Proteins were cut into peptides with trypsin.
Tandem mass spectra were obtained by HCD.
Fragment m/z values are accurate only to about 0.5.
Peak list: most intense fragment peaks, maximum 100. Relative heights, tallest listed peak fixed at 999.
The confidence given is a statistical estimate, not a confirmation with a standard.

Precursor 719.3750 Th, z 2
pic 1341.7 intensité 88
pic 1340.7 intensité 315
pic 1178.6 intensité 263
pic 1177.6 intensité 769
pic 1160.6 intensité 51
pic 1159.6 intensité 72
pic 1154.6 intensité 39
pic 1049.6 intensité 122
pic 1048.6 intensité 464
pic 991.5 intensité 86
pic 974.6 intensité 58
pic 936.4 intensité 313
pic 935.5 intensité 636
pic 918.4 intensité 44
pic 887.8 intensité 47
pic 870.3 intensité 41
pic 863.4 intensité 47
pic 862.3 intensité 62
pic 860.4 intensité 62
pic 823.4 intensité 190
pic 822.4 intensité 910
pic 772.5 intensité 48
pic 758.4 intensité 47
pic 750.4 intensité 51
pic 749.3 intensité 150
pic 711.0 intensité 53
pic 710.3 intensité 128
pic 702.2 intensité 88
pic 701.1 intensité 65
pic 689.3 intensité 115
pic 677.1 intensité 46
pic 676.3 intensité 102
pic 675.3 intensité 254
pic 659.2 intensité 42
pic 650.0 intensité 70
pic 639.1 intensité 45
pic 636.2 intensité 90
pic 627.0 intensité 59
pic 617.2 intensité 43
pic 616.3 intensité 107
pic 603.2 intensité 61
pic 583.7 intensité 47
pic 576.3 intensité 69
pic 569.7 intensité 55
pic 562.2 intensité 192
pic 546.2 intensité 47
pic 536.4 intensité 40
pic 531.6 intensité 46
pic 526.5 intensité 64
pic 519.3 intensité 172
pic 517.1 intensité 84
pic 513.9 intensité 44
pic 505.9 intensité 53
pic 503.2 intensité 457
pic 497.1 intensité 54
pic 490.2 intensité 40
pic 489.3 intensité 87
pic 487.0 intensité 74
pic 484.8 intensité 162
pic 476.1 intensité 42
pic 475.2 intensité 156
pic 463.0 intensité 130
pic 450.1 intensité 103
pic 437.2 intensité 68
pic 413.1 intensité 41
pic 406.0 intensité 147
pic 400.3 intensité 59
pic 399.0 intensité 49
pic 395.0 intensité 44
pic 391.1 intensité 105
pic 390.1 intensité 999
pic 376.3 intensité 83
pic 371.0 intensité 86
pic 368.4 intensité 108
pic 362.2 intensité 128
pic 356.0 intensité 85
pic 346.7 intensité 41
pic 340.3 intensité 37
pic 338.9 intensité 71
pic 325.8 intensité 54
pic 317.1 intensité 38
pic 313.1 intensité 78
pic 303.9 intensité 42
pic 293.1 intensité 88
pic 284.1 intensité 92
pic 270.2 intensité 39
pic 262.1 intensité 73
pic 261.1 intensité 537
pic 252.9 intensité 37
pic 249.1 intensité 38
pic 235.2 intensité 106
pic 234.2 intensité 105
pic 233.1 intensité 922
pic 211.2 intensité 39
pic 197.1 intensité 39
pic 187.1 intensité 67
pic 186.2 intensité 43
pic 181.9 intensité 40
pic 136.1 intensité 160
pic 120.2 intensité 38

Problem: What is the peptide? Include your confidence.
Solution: PYEIIFLRDSQG [high, 99%]

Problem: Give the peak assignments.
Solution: y4 (406.0), y5 (562.2), y6 (675.3), y7 (822.4), y8 (935.5), y9 (1048.6), y10 (1177.6), y11 (1340.7), b2 (261.1), b3 (390.1), b4 (503.2), b5 (616.3), y2-NH3 (187.1), y8-NH3 (918.4), y10-H2O (1159.6), a2 (233.1), a3 (362.2), a4 (475.2), precursor-H2O 2+ (710.3), immonium Y (136.1), b3 isotope (391.1), b5 isotope (617.2), y6 isotope (676.3), y7 isotope (823.4), y8 isotope (936.4), y9 isotope (1049.6), y10 isotope (1178.6), y11 isotope (1341.7)

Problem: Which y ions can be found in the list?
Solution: y4, y5, y6, y7, y8, y9, y10 and y11.

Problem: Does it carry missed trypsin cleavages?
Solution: Yes, 1; the enzyme did not cut after R8.

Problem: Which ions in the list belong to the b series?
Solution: b2, b3, b4 and b5.

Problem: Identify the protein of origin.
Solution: Major seminal plasma glycoprotein PSP-I (P35495), residues 122 to 133; it is shared, with other genes numbering 2.